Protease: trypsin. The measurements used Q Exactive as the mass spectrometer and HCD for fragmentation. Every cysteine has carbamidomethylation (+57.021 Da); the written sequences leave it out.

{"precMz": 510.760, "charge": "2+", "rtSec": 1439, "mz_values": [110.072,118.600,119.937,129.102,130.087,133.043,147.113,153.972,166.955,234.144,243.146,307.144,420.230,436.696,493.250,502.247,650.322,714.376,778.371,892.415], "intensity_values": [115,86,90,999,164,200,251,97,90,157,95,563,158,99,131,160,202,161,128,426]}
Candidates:
#1 KNQTEICK	secure, 99%
Modifications: only the fixed ones | Theoretical neutral mass: 1019.5070 Da | Bond coverage: 6 of 7 | Residues the ladder does not order: T4-E5
Peak identities: {"129.10": "y1-H2O", "130.09": "y1-NH3", "133.04": "Imm-C(cam)", "147.11": "y1", "243.15": "b2", "307.14": "y2", "420.23": "y3", "502.25": "p-NH3++", "650.32": "y5", "714.38": "b6", "778.37": "y6", "892.42": "y7"}